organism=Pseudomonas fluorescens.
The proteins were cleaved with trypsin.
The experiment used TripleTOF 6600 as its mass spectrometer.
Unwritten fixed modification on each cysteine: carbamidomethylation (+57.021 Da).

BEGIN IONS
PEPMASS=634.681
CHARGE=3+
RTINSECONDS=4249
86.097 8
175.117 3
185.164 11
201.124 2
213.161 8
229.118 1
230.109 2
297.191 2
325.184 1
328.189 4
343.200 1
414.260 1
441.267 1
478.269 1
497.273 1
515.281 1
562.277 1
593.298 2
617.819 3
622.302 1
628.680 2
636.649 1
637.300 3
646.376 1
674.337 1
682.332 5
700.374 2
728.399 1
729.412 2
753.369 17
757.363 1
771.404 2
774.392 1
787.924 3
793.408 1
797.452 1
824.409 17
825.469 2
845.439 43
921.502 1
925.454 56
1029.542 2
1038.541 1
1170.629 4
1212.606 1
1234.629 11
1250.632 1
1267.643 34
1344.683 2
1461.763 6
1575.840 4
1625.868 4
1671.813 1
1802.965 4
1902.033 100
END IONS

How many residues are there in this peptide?
17 residues.

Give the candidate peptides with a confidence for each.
{"VLDIVQPTDKTVDALM(ox)K": "99%"}

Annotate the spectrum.
imm L/I	86.10
a2	185.16
b2	213.16
b3	328.19
b4	441.27
y4	478.27
y5	593.30
y11 2+	617.82
parent-H2O 3+	628.68
b12-H2O 2+	646.38
y7-CH4SO	729.41
y14 2+	787.92
y7	793.41
y15 2+	845.44
y8	921.50
y11-CH4SO	1170.63
y11	1234.63
y12-H2O	1344.68
y13	1461.76
y15-CH4SO	1625.87
y16	1802.97
parent	1902.03
Looks chimeric with: AGTITAACFLSR, charge 2, m/z 634.33; its peaks: y1 175.12, b4 343.20, b6 515.28, y5 682.33, y6 753.37, y7 824.41, y8 925.45, y9 1038.54